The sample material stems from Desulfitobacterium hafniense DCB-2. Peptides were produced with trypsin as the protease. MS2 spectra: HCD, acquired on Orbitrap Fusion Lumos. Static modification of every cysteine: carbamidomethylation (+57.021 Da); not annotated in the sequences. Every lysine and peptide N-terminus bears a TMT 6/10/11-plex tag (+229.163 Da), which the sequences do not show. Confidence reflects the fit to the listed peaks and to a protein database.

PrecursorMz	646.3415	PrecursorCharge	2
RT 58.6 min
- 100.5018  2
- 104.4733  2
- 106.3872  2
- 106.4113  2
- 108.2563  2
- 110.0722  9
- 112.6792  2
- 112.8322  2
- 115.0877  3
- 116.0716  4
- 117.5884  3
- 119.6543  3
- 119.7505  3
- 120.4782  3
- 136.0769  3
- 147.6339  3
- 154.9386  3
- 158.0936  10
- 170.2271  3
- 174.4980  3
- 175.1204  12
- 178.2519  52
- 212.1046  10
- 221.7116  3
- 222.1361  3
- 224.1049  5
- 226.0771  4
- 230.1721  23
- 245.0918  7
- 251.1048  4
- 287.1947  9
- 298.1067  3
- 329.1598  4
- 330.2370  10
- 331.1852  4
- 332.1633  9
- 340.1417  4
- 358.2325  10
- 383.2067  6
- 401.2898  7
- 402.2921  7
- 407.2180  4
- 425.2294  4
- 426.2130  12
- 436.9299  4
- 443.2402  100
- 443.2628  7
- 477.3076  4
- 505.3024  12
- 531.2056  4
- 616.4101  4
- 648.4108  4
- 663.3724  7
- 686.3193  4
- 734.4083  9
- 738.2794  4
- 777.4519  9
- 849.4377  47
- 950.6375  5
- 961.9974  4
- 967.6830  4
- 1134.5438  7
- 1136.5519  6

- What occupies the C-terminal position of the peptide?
  Arginine, written R.

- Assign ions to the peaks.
  158.0936 y1-NH3, 175.1204 y1, 212.1046 int(PN), 230.1721 tag ion, 287.1947 b1, 329.1598 y3-NH3, 330.2370 a2, 358.2325 b2, 425.2294 y4-H2O, 426.2130 y4-NH3, 443.2402 y4, 477.3076 a3, 505.3024 b3, 663.3724 b5, 734.4083 b6, 849.4377 b7

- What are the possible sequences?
  GAFTGADPNGR (confident)